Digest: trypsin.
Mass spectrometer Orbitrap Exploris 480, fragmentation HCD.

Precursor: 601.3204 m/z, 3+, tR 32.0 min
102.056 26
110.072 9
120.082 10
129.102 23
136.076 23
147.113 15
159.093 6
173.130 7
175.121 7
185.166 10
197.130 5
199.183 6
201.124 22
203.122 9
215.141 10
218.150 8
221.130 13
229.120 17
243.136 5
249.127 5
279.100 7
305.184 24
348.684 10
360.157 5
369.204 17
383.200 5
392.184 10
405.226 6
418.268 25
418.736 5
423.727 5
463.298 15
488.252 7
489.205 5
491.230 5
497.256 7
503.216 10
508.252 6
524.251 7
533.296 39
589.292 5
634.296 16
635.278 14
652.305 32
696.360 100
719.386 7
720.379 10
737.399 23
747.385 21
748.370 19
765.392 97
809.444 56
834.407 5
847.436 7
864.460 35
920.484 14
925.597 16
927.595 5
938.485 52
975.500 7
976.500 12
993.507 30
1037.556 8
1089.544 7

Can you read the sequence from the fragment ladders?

A precursor at m/z 601.3204 with charge 3+ means a neutral mass of 1800.939 Da.

The y series is read from the C-terminus and starts from water plus a proton (19.018):
y1 147.113: +128.095 = K
y2 218.150: +71.037 = A
y3 305.184: +87.034 = S
y4 418.268: +113.084 = L/I
y5 533.296: +115.028 = D
y6 696.360: +163.064 = Y
y7 809.444: +113.084 = L/I
y8 938.485: +129.041 = E
y9 1037.556: +99.071 = V
Last y -> MH+ (whole peptide): 764.39 = an unresolved gap

b series, read from the N-terminus, starting from a proton (1.007):
b ion 508.252: +507.245 = an unresolved gap
b ion 652.305: +144.053 = a mass that would fit G + S
b ion 765.392: +113.087 = L/I
b ion 864.460: +99.068 = V
b ion 993.507: +129.047 = E

So far the sequence reads {507.245}{144.053}LVELYDLSAK, with masses in place of the unread parts. Each L may be isoleucine.

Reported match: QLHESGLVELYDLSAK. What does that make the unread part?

The gap of 507.245 is QLHE, calculated 507.244.
The gap of 144.053 is SG, calculated 144.053.
Total: 1800.926 Da calculated, 1800.939 Da from the precursor.

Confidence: 0.99
Annotation:
696.360 y_6
765.392 b_7
809.444 y_7
938.485 y_8
533.296 y_5
864.460 b_8
652.305 b_6
993.507 b_9
102.056 imm E
418.268 y_4
305.184 y_3
129.102 y_1-H2O
136.076 imm Y
737.399 a_7
201.124 y_2-NH3
747.385 b_7-H2O
748.370 b_7-NH3
229.120 int. VE
634.296 b_6-H2O
147.113 y_1
635.278 b_6-NH3
920.484 y_8-H2O
392.184 int. LYD
348.684 y_6++
215.141 int. EL-CO
110.072 imm H
1037.556 y_9
218.150 y_2
975.500 b_9-H2O
488.252 b_9-H2O++
279.100 int. YD
847.436 b_8-NH3
497.256 b_9++
508.252 b_4
405.226 y_7++
423.727 b_8-H2O++
243.136 int. EL
383.200 b_7++
491.230 b_4-NH3